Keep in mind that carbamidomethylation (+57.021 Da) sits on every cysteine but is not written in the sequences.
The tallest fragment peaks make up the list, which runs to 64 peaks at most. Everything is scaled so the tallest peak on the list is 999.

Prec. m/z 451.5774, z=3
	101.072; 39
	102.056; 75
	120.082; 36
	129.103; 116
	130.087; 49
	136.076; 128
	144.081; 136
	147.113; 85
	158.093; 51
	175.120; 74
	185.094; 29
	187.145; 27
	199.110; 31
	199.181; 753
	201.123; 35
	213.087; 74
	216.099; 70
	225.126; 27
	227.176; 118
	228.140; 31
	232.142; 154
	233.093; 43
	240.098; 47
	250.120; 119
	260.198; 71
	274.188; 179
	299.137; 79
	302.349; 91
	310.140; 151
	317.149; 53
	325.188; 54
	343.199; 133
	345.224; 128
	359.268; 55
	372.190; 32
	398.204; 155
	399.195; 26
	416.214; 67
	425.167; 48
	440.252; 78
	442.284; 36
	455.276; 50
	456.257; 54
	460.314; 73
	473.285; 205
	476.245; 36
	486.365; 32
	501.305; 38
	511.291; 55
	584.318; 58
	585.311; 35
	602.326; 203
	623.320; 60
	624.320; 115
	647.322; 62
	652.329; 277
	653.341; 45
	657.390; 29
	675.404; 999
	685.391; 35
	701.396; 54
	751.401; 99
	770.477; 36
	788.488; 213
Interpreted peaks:
- 652.329: b6
- 473.285: y4
- 602.326: y5
- 232.142: y2
- 310.140: int(DPP)
- 343.199: b3
- 345.224: y3
- 751.401: b7
- 440.252: b4
- 102.056: imm E
- 175.120: y1
- 584.318: y5-H2O
- 325.188: b3-H2O
- 456.257: y4-NH3
- 701.396: y6
- 158.093: y1-NH3
- 455.276: y4-H2O
- 425.167: int(DPPD)
- 101.072: imm Q
ID: KVDPPDVEQLGR
Match confidence: confident
Mods: none; Chemical formula: C58H97N17O20; Precursor mass error: +0.6 ppm; Matched intensity: 30%; Bond coverage: 8 of 11; From protein: Mitochondrial FAD-linked sulfhydryl oxidase ERV1 (ERV1, P27882); Residues: 81-92; Organism: Saccharomyces cerevisiae; Order not fixed by the main ion series: K1-D3, P5-D6

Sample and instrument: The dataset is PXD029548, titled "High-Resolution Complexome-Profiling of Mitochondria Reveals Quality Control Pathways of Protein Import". Sample species: Saccharomyces cerevisiae. Complexome profiling of yeast mitochondria: digitonin-solubilised mitochondrial protein assemblies were separated by blue native gel electrophoresis, the gel lane was cryo-sliced into 0.3 mm slices and each slice was analysed by quantitative LC-MS to build abundance-mass profiles for the mitochondrial proteome. The profiles were used to find assemblies and quality-control factors at the protein import gate. The sample: material: isolated mitochondria; extract: digitonin-solubilised protein complexes, blue native gel slice; fraction: gel slice 113. The enzyme used for digestion was trypsin. Mass spectrometer: Orbitrap Exploris 480.